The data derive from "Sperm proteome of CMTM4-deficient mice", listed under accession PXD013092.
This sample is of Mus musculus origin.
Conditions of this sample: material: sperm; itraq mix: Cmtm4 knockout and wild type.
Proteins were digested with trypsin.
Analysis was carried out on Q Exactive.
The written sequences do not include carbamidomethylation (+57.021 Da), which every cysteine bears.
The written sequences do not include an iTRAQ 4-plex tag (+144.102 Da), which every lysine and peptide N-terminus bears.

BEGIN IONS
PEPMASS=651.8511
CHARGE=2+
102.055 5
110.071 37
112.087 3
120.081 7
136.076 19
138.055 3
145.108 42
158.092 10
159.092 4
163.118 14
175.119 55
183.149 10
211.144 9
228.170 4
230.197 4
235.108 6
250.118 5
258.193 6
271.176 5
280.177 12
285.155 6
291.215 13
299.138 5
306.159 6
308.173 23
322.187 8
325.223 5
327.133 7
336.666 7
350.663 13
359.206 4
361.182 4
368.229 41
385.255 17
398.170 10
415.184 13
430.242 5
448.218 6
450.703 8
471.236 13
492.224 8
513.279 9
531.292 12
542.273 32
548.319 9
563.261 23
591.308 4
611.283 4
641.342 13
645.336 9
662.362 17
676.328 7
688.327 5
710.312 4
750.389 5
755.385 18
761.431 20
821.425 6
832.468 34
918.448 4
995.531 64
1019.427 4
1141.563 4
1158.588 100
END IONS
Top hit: YYAVNYPLR [confident, 99%]
Modified residues: only the fixed ones
Intensity explained: 57%
Backbone bonds with an ion: 7 of 8
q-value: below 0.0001
Observed mass: 1301.688 Da
Interpreted peaks: [(175.119, "y1"), (385.255, "y3"), (548.319, "y4"), (662.362, "y5"), (761.431, "y6"), (832.468, "y7"), (995.531, "y8"), (308.173, "b1"), (471.236, "b2"), (542.273, "b3"), (641.342, "b4"), (755.385, "b5"), (918.448, "b6"), (158.092, "y1-NH3"), (271.176, "y2-NH3"), (368.229, "y3-NH3"), (531.292, "y4-NH3"), (645.336, "y5-NH3"), (280.177, "a1"), (183.149, "int. PL-CO"), (211.144, "int. PL"), (235.108, "int. YA"), (285.155, "int. AVN"), (448.218, "int. YAVN"), (112.087, "imm. R-NH3"), (136.076, "imm. Y"), (145.108, "intact tag")]